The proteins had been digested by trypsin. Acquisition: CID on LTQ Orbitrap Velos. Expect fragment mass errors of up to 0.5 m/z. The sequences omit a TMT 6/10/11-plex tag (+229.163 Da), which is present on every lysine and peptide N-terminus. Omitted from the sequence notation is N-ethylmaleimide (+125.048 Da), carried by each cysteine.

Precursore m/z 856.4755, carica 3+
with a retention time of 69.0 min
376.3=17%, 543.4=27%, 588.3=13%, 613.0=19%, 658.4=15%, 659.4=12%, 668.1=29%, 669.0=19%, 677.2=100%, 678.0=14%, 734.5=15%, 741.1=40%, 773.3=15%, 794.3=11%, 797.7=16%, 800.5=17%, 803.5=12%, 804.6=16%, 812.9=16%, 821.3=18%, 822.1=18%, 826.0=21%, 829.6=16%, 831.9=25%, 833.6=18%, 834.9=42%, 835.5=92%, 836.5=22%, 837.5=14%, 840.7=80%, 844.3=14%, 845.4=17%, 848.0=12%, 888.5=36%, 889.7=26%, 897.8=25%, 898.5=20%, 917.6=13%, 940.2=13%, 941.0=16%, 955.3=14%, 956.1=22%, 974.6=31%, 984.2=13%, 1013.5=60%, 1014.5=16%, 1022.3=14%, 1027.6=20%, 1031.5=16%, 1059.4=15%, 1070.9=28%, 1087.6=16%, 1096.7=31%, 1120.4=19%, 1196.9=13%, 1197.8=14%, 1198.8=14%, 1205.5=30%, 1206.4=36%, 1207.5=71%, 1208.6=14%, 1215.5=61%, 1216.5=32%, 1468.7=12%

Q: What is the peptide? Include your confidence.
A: {"VVDDDDLVDQHLISELRK": "99%"}

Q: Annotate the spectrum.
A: 376.3 is y(1), 974.6 is y(6), 1087.6 is y(7), 613.0 is y(8)(2+), 677.2 is y(9)(2+), 734.5 is y(10)(2+), 840.7 is y(12)(2+), 898.5 is y(13)(2+), 1013.5 is y(15)(2+), 1070.9 is y(16)(2+), 1120.4 is y(17)(2+), 543.4 is b(3), 658.4 is b(4), 773.3 is b(5), 888.5 is b(6), 1215.5 is b(9), 741.1 is b(11)(2+), 797.7 is b(12)(2+), 1096.7 is b(17)(2+), 1216.5 is b(9) iso1

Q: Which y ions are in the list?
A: y1, y6, y7, y8, y9, y10, y12, y13, y15, y16 and y17.

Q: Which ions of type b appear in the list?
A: b3, b4, b5, b6, b9, b11, b12 and b17.

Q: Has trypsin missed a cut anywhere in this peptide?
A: Yes, 1: after R17.

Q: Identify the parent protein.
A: Coiled-coil domain-containing protein 80 (Ccdc80, Q8R2G6), residues 685 to 702.